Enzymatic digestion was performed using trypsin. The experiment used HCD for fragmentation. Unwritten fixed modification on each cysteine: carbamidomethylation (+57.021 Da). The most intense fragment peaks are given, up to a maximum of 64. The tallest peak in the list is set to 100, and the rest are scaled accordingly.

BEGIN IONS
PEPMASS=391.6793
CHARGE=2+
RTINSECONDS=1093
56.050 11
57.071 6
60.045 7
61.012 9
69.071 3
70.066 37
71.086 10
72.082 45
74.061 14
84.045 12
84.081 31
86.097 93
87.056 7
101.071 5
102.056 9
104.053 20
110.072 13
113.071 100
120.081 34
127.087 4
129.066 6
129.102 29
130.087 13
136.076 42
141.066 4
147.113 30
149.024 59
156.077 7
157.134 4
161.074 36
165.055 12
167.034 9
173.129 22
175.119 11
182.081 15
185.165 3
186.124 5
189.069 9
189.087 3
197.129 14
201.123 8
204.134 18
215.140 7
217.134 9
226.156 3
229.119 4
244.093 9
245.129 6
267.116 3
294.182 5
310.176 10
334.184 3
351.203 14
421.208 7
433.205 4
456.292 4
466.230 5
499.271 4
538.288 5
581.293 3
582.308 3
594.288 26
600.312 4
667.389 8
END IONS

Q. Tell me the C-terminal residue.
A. Lysine (K).

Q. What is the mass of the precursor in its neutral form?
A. M = (m/z − 1.00728) × 2 = 781.344 Da.

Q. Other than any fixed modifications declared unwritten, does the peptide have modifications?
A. No, nothing to report.

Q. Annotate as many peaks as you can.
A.
y(1) 147.11
y(2) 204.13
y(3) 351.20
y(4) 466.23
y(6) 594.29
b(2) 189.07
y(1)-H2O 129.10
y(1)-NH3 130.09
y(2)-H2O 186.12
a(2) 161.07
int GAD 244.09
K-NH3 immonium 84.08
M immonium 104.05
F immonium 120.08

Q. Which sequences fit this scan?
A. GMGADFGK
Estimated probability: 0.99

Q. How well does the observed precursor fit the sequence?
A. The calculated m/z comes out at 391.6787, for an error of +1.5 ppm.

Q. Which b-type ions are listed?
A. b2.

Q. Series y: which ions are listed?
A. y1, y2, y3, y4 and y6.